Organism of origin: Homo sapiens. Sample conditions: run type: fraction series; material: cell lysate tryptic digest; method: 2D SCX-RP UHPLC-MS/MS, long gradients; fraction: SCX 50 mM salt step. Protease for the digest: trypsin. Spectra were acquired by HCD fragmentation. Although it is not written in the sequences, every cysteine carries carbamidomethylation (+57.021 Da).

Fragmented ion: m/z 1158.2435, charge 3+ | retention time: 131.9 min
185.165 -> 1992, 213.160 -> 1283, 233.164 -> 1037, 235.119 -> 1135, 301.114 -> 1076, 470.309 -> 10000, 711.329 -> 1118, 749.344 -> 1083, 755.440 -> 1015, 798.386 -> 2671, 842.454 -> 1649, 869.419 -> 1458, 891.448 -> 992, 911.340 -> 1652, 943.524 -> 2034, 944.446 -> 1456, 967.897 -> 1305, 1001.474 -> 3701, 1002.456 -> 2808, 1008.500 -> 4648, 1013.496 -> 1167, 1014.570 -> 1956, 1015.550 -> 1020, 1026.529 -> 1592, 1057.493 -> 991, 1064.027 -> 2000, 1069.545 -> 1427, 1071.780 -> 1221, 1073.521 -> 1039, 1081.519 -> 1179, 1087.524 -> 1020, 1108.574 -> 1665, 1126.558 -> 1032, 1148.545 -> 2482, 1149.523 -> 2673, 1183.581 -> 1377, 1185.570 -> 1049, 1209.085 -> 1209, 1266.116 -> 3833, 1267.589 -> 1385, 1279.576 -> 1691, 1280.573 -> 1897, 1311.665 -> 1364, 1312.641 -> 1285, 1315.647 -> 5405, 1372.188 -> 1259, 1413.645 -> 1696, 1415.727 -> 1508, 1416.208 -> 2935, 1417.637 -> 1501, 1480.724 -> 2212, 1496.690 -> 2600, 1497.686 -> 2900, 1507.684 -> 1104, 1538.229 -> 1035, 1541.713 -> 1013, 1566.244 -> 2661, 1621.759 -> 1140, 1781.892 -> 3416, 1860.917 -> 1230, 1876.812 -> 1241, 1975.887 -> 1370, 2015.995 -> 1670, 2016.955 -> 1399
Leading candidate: VLQGDESIVNCLQPHPSYCFLATSGIDPVVR via the M+1 peak
Match probability: 90%
Other contenders: none close
PTMs: only the fixed ones; Calculated mass: 3470.6963 Da; Intensity explained: 43%; Residues whose order the peaks leave open: V1-L2, G4-E6, I8-V9, C11-Q13, P14-H15, P16-L21, G25-D27, P28-R31
Annotation:
- 470.309: y4
- 755.440: y7
- 943.524: y9
- 1014.570: y10
- 1781.892: y16
- 891.448: y16++
- 2015.995: y18
- 1008.500: y18++
- 1209.085: y21++
- 1266.116: y22++
- 1372.188: y24++
- 1415.727: y25++
- 1566.244: y28++
- 213.160: b2
- 1315.647: b23++
- 1064.027: y19-NH3++
- 1621.759: y29-NH3++
- 711.329: b7-H2O
- 1541.713: b28-NH3++
- 185.165: a2
- 235.119: internal-PH
- 301.114: internal-QGD